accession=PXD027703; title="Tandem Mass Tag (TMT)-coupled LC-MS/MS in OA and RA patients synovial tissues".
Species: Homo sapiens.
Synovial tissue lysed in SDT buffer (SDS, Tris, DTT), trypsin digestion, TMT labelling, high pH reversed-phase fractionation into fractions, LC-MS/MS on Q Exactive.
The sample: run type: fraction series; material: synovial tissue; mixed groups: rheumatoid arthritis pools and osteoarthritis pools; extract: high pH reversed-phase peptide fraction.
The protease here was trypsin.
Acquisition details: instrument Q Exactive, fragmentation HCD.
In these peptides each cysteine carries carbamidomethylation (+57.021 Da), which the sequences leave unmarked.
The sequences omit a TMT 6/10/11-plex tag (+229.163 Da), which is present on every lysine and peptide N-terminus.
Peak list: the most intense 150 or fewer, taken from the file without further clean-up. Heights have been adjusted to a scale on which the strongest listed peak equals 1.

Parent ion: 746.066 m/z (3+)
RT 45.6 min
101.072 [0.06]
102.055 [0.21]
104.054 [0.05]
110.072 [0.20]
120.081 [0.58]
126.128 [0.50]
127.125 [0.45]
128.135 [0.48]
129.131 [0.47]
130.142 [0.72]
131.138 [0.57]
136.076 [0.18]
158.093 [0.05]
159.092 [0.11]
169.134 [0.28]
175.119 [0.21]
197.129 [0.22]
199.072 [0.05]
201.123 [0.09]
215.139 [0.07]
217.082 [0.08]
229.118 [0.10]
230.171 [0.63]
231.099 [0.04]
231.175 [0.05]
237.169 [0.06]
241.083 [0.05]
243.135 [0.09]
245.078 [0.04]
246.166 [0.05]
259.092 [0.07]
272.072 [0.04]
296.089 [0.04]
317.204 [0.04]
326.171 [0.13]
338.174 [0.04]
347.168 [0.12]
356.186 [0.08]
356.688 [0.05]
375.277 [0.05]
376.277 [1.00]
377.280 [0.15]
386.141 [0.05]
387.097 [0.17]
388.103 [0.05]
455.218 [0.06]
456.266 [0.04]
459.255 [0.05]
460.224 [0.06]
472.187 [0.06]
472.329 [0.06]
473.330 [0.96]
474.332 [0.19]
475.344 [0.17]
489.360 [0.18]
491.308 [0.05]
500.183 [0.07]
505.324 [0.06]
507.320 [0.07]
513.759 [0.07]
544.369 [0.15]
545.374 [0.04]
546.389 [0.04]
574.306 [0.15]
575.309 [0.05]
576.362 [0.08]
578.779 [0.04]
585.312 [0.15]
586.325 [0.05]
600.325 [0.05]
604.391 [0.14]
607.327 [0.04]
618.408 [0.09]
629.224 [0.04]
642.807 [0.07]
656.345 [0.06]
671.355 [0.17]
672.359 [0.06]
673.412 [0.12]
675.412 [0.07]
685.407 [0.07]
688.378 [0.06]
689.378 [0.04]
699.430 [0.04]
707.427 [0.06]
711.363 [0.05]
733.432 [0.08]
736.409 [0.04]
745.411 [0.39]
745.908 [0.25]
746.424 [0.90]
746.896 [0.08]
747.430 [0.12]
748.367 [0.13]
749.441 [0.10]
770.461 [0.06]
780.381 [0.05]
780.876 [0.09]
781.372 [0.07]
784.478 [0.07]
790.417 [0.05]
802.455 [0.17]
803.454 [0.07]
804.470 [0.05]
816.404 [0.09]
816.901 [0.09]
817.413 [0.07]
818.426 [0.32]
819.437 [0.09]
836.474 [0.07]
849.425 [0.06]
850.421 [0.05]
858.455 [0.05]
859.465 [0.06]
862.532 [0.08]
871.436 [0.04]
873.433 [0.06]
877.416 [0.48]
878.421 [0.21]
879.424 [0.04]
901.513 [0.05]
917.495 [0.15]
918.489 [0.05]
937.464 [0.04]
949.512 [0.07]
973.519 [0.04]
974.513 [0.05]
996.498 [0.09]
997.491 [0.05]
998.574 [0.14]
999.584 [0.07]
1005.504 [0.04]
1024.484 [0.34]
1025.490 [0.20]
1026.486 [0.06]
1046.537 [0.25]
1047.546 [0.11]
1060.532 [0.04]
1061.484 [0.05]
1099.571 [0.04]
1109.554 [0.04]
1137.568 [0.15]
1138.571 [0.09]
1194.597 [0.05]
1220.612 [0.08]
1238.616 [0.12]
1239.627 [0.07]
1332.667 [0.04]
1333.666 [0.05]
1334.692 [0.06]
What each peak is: 376.277 -> y1; 473.330 -> y2; 237.169 -> y2²⁺; 544.369 -> y3; 673.412 -> y4; 802.455 -> y5; 901.513 -> y6; 998.574 -> y7; 456.266 -> b2; 585.312 -> b3; 748.367 -> b4; 877.416 -> b5; 1024.484 -> b6; 1137.568 -> b7; 1238.616 -> b8; 1220.612 -> b8-H2O; 849.425 -> a5; 326.171 -> int PVE; 455.218 -> int PVEE; 102.055 -> Imm-E; 120.081 -> Imm-F; 136.076 -> Imm-Y; 230.171 -> tag ion; 126.128 -> reporter; 127.125 -> reporter; 128.135 -> reporter; 129.131 -> reporter; 130.142 -> reporter; 131.138 -> reporter; 231.175 -> tag ion+i; 377.280 -> y1+i; 474.332 -> y2+i; 545.374 -> y3+i; 803.454 -> y5+i; 850.421 -> a5+i; 878.421 -> b5+i; 879.424 -> b5+2i; 999.584 -> y7+i; 1025.490 -> b6+i; 1026.486 -> b6+2i; 1138.571 -> b7+i; 1239.627 -> b8+i
Best candidate: PEEYEFLTPVEEAPK (99%)
Modified residues: only the fixed ones
Chemical formula: C98[13C]8H160N18[15N]2O32
Matched intensity: 52%
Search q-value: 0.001
Residues whose order the peaks leave open: P1-E2